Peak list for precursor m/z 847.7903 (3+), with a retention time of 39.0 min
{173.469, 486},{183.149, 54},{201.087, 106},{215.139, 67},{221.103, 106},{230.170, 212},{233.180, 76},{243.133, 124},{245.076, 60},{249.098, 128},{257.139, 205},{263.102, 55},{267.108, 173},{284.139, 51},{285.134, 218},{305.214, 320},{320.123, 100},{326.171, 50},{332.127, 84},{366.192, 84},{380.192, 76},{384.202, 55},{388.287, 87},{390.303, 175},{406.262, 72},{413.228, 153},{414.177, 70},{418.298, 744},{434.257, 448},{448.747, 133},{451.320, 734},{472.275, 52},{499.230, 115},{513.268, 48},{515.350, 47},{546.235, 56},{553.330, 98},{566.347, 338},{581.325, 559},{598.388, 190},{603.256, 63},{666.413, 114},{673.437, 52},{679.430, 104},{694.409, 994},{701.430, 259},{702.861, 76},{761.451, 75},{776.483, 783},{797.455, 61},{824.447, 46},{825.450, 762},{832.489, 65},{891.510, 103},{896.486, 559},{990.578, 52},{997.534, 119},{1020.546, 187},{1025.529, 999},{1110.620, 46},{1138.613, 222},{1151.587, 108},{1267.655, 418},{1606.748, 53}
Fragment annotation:
451.320 y1 +K(itraq8)
566.347 y2 +D
679.430 y3 +L
776.483 y4 +P
891.510 y5 +D
990.578 y6 +V
434.257 b1 +(itraq8)-E
581.325 b2 +F
694.409 b3 +L
825.450 b4 +M
896.486 b5 +A
1025.529 b6 +E
1138.613 b7 +I
1267.655 b8 +E
702.861 b9 2+ +H
406.262 a1
553.330 a2
666.413 a3
797.455 a4
997.534 a6
1110.620 a7
201.087 int. AE
215.139 int. EI-CO
243.133 int. EI
249.098 int. EH-H2O
257.139 int. HF-CO
267.108 int. EH
285.134 int. HF
326.171 int. DPL
332.127 int. MAE
380.192 int. IEH
384.202 int. HFV
414.177 int. EHF
499.230 int. HFVD
305.214 whole tag
Top hit: (itraq8)-EFLMAEIEHFVDPLDK(itraq8)
Posterior probability: 99%
PTMs: an iTRAQ 8-plex tag on the N-terminus and an iTRAQ 8-plex tag on K16; Monoisotopic mass: 2540.3446 Da; Precursor error: +1.7 ppm; Taxon: Saccharomyces cerevisiae; Order taken from the database: none

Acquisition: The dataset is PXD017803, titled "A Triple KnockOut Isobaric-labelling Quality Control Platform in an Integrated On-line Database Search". The sample was sourced from Saccharomyces cerevisiae. Proteins were digested with trypsin. Precursors were fragmented using HCD.